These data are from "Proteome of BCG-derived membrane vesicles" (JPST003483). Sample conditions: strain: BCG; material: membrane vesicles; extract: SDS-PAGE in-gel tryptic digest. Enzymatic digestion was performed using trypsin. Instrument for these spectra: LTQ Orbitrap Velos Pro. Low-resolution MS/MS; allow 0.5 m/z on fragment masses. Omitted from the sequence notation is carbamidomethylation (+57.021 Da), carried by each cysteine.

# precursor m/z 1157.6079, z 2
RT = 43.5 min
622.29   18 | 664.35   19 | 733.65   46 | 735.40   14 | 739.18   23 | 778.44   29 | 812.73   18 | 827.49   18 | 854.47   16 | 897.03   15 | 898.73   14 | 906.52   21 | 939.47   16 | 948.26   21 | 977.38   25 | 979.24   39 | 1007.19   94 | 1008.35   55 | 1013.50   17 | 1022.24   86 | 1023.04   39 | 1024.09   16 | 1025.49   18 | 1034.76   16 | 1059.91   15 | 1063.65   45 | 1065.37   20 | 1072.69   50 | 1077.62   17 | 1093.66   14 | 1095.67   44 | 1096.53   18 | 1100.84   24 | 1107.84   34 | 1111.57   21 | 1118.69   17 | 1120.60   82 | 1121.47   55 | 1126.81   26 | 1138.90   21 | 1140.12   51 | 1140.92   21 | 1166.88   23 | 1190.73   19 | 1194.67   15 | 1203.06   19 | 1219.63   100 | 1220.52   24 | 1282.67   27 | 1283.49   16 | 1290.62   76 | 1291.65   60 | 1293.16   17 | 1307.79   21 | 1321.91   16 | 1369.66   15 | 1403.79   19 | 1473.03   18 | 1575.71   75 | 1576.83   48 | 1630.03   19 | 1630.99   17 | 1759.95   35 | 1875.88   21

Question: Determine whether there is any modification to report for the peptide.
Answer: No.

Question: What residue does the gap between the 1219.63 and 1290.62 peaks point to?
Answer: Observed difference: 70.99. Matching residue: alanine (A). Residue mass: 71.04.

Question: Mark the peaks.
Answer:
| m/z | ion |
|---|---|
| 664.35 | y6 |
| 778.44 | b9-H2O |
| 906.52 | y8 |
| 1022.24 | y20^2 |
| 1072.69 | y21^2 |
| 1077.62 | b12-H2O |
| 1095.67 | b12 |
| 1096.53 | b12 13C |
| 1120.60 | y10 |
| 1121.47 | y10 13C |
| 1194.67 | b13 |
| 1219.63 | y11 |
| 1220.52 | y11 13C |
| 1290.62 | y12 |
| 1291.65 | y12 13C |
| 1307.79 | b14 |
| 1403.79 | y13 |
| 1575.71 | y15 |
| 1576.83 | y15 13C |
| 1759.95 | y17 |

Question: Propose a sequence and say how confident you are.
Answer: AVTPADAIGDIAVITELTDDSVK
Conf.: 99%

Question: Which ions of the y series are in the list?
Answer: y6, y8, y10, y11, y12, y13, y15, y17, y20 and y21.

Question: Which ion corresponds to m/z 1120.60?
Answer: The ion y10 gives the peak at m/z 1120.60; it corresponds to the last 10 residues (ITELTDDSVK), charge 1+.